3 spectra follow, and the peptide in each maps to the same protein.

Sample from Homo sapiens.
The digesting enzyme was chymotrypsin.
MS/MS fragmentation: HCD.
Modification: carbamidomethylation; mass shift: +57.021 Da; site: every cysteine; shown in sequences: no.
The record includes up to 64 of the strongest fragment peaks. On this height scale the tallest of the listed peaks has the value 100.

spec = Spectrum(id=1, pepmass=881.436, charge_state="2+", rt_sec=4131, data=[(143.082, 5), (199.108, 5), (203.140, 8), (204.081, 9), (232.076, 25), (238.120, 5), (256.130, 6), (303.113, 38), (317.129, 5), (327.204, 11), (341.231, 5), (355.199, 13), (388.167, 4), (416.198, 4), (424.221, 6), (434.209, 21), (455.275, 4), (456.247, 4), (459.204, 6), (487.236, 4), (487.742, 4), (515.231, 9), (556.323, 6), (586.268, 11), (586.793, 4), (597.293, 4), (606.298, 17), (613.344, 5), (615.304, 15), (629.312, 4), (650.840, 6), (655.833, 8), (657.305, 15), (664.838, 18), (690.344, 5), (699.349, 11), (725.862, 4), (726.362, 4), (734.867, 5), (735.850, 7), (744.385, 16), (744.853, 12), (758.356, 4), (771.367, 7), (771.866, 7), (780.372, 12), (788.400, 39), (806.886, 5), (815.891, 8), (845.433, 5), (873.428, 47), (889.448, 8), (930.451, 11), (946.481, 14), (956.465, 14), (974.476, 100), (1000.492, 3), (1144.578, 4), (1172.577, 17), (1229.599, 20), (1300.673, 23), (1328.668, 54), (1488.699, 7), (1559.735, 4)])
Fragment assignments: 203.140 y2 +AL, 434.209 y4 +CA, 788.400 y8, 889.448 y9 +T, 341.231 b3 +ALR, 455.275 b4 +N, 556.323 b5 +T, 613.344 b6 +G, 744.385 b7 +M, 873.428 b8 +E, 974.476 b9 +T, 487.742 b9++, 1172.577 b11 +PT, 586.793 b11++, 1229.599 b12 +G, 615.304 b12++, 1328.668 b13 +V, 664.838 b13++, 1488.699 b14 +C, 744.853 b14++, 1559.735 b15 +A, 780.372 b15++, 815.891 b16++ +A, 416.198 y4-H2O, 956.465 b9-H2O, 606.298 b12-H2O++, 655.833 b13-H2O++, 735.850 b14-H2O++, 771.367 b15-H2O++, 771.866 b15-NH3++, 806.886 b16-H2O++, 845.433 a8, 946.481 a9, 1144.578 a11, 1300.673 a13, 143.082 internal AA, 199.108 internal TP, 204.081 internal CA-CO, 232.076 internal CA, 238.120 internal PTG-H2O, 256.130 internal PTG, 303.113 internal CAA, 317.129 internal GVC, 355.199 internal PTGV, 388.167 internal GVCA, 515.231 internal PTGVC, 586.268 internal PTGVCA
Shortlist:
* ALRNTGMETPTGVCAAL [99%]

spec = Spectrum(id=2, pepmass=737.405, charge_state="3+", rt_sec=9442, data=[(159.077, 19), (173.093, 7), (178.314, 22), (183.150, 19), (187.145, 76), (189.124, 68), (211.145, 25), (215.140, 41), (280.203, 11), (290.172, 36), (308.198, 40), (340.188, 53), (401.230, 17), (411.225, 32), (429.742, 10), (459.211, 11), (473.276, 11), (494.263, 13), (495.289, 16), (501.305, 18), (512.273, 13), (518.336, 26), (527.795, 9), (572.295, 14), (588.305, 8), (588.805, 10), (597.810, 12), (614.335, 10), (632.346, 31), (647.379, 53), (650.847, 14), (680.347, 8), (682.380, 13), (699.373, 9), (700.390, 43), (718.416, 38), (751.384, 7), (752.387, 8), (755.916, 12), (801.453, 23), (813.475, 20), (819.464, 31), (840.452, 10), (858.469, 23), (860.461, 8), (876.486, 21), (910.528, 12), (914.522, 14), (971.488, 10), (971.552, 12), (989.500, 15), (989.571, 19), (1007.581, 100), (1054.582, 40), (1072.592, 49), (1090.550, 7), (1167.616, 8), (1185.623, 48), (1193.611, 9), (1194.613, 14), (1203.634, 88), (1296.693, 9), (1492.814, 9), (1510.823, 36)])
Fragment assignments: 189.124 y2 +GL, 290.172 y3 +T, 910.528 y9, 1007.581 y10 +P, 1296.693 y13 +GTM, 215.140 b2 +TL, 459.211 b4 +ED, 572.295 b5 +L, 700.390 b6 +K, 813.475 b7 +I, 914.522 b8 +T, 971.552 b9 +G, 1072.592 b10 +T, 1203.634 b11 +M, 650.847 b12++ +P, 699.373 b13++ +P, 1510.823 b14 +L, 755.916 b14++, 989.571 y10-H2O, 682.380 b6-H2O, 1054.582 b10-H2O, 527.795 b10-H2O++, 1185.623 b11-H2O, 1492.814 b14-H2O, 187.145 a2, 159.077 internal TG, 173.093 internal AT, 183.150 internal PL-CO, 211.145 internal PL, 308.198 internal PPL, 340.188 internal PLE, 411.225 internal PLEA, 512.273 internal PLEAT, 518.336 internal PPLPL, 647.379 internal PPLPLE
Shortlist:
* TLEDLKITGTMPPLPLEATGL [99%]

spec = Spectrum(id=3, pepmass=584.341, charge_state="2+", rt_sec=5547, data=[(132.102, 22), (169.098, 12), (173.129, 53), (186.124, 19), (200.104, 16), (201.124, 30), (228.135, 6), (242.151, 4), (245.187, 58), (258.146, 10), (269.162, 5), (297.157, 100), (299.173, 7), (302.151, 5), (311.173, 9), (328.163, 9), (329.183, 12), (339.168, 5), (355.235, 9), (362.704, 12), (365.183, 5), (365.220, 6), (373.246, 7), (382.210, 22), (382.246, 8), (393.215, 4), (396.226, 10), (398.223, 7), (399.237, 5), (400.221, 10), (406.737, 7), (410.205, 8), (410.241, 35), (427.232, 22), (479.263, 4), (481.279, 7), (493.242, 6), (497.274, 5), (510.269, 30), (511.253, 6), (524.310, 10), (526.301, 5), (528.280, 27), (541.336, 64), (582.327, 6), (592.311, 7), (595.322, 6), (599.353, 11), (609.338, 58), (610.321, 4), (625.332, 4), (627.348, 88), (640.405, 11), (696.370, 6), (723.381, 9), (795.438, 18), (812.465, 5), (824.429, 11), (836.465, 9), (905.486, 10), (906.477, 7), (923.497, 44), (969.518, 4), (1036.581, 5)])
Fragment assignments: 132.102 y1 +L, 245.187 y2 +L, 373.246 y3 +Q, 541.336 y5 +PA, 640.405 y6 +V, 201.124 b2 +TV, 258.146 b3 +G, 329.183 b4 +A, 400.221 b5 +A, 528.280 b6 +Q, 627.348 b7 +V, 795.438 b9 +PA, 923.497 b10 +Q, 1036.581 b11 +L, 355.235 y3-H2O, 524.310 y5-NH3, 311.173 b4-H2O, 382.210 b5-H2O, 510.269 b6-H2O, 511.253 b6-NH3, 609.338 b7-H2O, 610.321 b7-NH3, 905.486 b10-H2O, 906.477 b10-NH3, 173.129 a2, 599.353 a7, 169.098 internal PA, 200.104 internal AQ, 228.135 internal QV, 242.151 internal QL, 297.157 internal PAQ, 299.173 internal AQV, 328.163 internal GAAQ, 396.226 internal AQVP, 410.241 internal PAQL
Shortlist:
* TVGAAQVPAQLL [99%]

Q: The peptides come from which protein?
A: Monocyte differentiation antigen CD14 (CD14, P08571).

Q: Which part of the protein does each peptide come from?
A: TVGAAQVPAQLL (95-106), TLEDLKITGTMPPLPLEATGL (122-142), ALRNTGMETPTGVCAAL (228-244).

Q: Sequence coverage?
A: That is 50 of 375 residues, so 13%.